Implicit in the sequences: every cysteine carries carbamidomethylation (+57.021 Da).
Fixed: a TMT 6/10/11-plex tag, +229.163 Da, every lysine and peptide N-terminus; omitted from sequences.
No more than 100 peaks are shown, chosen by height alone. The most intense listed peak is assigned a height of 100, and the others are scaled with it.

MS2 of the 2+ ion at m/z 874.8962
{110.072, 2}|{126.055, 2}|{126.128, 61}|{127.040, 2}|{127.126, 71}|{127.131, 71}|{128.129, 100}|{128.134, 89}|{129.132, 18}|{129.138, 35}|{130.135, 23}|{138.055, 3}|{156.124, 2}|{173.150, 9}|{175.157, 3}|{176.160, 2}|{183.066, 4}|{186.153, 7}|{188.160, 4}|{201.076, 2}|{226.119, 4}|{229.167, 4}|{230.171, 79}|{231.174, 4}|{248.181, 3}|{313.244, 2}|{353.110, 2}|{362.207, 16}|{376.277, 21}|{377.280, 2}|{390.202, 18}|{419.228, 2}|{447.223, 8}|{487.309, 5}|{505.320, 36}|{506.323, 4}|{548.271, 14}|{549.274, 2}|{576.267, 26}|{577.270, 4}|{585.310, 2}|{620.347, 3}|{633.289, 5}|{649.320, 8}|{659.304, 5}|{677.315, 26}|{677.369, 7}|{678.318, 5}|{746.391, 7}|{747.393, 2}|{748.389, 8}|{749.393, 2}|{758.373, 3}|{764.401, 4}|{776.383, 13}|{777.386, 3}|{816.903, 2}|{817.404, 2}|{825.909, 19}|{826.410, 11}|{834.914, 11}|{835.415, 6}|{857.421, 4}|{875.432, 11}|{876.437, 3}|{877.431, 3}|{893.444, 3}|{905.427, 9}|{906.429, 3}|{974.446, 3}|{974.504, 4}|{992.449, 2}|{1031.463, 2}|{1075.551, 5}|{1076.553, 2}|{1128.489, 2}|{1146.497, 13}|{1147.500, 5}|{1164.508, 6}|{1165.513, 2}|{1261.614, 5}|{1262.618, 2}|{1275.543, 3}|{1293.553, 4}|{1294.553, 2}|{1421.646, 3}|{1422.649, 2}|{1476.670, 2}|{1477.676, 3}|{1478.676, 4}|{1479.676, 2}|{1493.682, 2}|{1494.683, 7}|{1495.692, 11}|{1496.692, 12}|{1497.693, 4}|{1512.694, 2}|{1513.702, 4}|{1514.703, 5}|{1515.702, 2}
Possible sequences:
1. CGETVES(ph)GDEK | 99%
PTMs: phosphorylation on S7; Chemical formula: C62[13C]8H116N15[15N]2O30PS; Precursor mass error: +2.1 ppm; Taxon: Mus musculus; Neutral mass: 1747.778 Da; Residues the ladder does not order: none
Identified fragments: [(128.13, "reporter ion"), (128.13, "reporter ion"), (230.17, "whole tag"), (127.13, "reporter ion"), (127.13, "reporter ion"), (126.13, "reporter ion"), (505.32, "y2"), (129.14, "reporter ion"), (576.27, "b3"), (677.32, "b4"), (130.14, "reporter ion"), (376.28, "y1"), (825.91, "precursor-H3PO4^2"), (129.13, "reporter ion"), (390.20, "b1"), (362.21, "a1"), (548.27, "a3"), (776.38, "b5"), (1146.50, "b9-H3PO4"), (826.41, "precursor-H3PO4^2 M+1"), (905.43, "b6"), (748.39, "a5"), (447.22, "b2"), (649.32, "a4"), (746.39, "y5-H3PO4"), (677.37, "y4"), (659.30, "b4-H2O"), (1147.50, "b9-H3PO4 M+1"), (1075.55, "y8-H3PO4"), (678.32, "b4 M+1"), (1261.61, "y10-H3PO4"), (487.31, "y2-H2O"), (506.32, "y2 M+1"), (231.17, "whole tag M+1"), (974.50, "y7-H3PO4"), (577.27, "b3 M+1"), (777.39, "b5 M+1"), (974.45, "b7-H3PO4"), (1275.54, "b10-H3PO4"), (758.37, "b5-H2O"), (620.35, "y3"), (906.43, "b6 M+1"), (877.43, "a6"), (377.28, "y1 M+1"), (749.39, "a5 M+1"), (549.27, "a3 M+1"), (1076.55, "y8-H3PO4 M+1"), (419.23, "a2"), (1262.62, "y10-H3PO4 M+1"), (1031.46, "b8-H3PO4"), (747.39, "y5-H3PO4 M+1")]

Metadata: The sample was taken from Mus musculus. Experimental condition: strain: C57BL/6J; material: pancreatic islets.